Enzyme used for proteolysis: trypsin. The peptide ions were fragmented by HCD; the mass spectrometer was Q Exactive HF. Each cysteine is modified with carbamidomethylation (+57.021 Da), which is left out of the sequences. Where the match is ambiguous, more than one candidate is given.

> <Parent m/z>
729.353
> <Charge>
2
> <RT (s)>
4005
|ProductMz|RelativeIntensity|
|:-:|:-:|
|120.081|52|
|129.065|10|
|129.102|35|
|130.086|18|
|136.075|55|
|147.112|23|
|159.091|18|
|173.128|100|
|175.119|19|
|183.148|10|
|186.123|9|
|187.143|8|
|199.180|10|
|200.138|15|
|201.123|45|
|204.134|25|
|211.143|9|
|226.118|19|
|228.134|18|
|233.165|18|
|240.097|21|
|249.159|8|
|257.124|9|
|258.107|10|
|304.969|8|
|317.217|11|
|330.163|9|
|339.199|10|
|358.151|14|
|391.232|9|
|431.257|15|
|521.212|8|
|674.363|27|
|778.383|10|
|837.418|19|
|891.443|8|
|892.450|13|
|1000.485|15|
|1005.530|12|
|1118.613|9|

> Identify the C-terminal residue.
Lysine, K.

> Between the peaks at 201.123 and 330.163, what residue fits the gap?
The step is 129.040; glutamate (E) has residue mass 129.043 and matches it.

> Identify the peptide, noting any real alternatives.
1) SLEQYYGWNIGK 0.99

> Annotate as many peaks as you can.
y1-H2O 129.102; y1-NH3 130.086; imm. Y 136.075; y1 147.112; imm. W 159.091; a2 173.128; y2-H2O 186.123; internal-NI-CO 200.138; b2 201.123; y2 204.134; internal-NI 228.134; internal-EQ-H2O 240.097; internal-EQ 258.107; y3 317.217; b3 330.163; internal-GWN 358.151; y4 431.257; internal-YGWN 521.212; y6 674.363; y7 837.418; y8 1000.485

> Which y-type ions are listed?
y1, y2, y3, y4, y6, y7 and y8.

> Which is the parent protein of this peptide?
YEATS domain-containing protein 2 (Yeats2, Q3TUF7), residues 1163 to 1174.

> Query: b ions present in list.
b2 and b3.

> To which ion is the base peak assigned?
m/z 173.128, ion a2, the first 2 residues (SL), charge 1+, minus CO.